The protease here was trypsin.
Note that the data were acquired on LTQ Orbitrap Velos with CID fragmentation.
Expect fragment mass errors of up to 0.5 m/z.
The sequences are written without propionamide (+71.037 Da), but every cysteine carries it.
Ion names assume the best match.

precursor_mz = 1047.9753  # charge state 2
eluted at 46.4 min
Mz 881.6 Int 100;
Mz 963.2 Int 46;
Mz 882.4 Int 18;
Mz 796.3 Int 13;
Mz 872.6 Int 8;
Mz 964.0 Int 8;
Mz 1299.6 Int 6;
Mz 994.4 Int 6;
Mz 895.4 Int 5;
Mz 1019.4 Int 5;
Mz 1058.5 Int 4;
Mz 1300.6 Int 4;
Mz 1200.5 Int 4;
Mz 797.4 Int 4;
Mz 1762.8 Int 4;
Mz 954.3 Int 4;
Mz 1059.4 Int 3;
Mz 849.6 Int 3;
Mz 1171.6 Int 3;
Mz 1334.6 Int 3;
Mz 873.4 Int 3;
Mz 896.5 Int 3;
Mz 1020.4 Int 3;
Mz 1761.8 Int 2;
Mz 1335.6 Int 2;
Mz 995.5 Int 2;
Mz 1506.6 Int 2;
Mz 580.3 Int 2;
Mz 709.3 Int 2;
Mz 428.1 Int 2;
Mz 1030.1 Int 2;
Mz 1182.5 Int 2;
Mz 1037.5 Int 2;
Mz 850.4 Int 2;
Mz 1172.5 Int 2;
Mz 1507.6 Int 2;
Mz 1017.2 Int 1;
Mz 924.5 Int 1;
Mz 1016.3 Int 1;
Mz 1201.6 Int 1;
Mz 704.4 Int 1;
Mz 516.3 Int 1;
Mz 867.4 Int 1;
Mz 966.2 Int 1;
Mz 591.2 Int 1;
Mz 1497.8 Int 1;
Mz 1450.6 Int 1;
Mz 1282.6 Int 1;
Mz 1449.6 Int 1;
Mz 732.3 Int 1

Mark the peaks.
580.3 [y5+], 709.3 [y6+ +E], 796.3 [y7+ +S], 895.4 [y8+ +V], 1058.5 [y9+ +Y], 1171.6 [y10+ +I], 1334.6 [y11+ +Y], 1506.6 [y13+ +GD], 1761.8 [y16+ +PGT], 881.6 [y16++], 963.2 [y17++ +Y], 1037.5 [b10+], 1200.5 [b11+ +Y], 1299.6 [b12+ +V], 872.6 [y16-H2O++], 1019.4 [b10-H2O+], 1182.5 [b11-H2O+], 797.4 [y7+ M+1], 1020.4 [b10-H2O+ M+1], 1059.4 [y9+ M+1], 1201.6 [b11+ M+1], 1300.6 [b12+ M+1], 1335.6 [y11+ M+1], 1507.6 [y13+ M+1]

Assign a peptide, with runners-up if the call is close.
AVYPGTGDYIYVSEGNM(ox)SR [firm, 99%]

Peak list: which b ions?
b10, b11 and b12.